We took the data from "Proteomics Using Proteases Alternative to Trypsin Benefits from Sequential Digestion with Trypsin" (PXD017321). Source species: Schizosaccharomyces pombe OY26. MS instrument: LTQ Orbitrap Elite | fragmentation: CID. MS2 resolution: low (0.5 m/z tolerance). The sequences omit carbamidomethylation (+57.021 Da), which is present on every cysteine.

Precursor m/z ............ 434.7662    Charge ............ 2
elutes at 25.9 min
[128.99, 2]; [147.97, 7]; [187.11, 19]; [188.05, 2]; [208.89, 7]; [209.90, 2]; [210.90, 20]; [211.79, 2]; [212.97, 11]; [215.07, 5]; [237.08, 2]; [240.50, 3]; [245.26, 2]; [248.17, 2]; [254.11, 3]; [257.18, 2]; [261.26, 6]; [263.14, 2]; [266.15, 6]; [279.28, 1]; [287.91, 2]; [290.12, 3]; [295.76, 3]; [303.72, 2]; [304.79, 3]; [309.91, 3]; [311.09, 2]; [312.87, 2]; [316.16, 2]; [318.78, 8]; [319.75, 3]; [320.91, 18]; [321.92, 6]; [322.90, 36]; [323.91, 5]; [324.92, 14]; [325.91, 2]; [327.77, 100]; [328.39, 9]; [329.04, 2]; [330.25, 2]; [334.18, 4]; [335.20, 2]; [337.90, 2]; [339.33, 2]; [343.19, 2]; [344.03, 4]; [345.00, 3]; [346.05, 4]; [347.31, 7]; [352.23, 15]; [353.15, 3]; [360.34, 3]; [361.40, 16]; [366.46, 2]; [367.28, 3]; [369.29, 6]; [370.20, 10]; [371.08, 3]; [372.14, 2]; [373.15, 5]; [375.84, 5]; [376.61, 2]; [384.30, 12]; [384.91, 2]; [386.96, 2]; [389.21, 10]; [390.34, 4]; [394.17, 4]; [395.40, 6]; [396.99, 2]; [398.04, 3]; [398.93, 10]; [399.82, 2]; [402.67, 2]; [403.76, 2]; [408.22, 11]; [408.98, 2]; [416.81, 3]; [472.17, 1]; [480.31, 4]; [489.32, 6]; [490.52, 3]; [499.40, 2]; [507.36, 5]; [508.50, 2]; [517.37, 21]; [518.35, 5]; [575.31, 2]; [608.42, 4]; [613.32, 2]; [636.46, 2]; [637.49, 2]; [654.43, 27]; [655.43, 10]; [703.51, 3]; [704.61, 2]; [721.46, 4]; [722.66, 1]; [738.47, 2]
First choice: TLHKKIE (prob. 0.99)
PTMs: none; Molecular formula: C39H69N11O11; Intensity explained: 44%; Bonds covered: 6 of 6; Organism: Schizosaccharomyces pombe; Precursor neutral mass: 867.518 Da; Order taken from the database: none
Peak labels: 261.26 (y2); 389.21 (y3); 517.37 (y4); 654.43 (y5); 327.77 (y5^2+); 384.30 (y6^2+); 215.07 (b2); 352.23 (b3); 480.31 (b4); 608.42 (b5); 721.46 (b6); 361.40 (b6^2+); 334.18 (b3-18); 703.51 (b6-18); 187.11 (a2); 353.15 (b3 isotope); 518.35 (y4 isotope); 655.43 (y5 isotope); 704.61 (b6-18 isotope)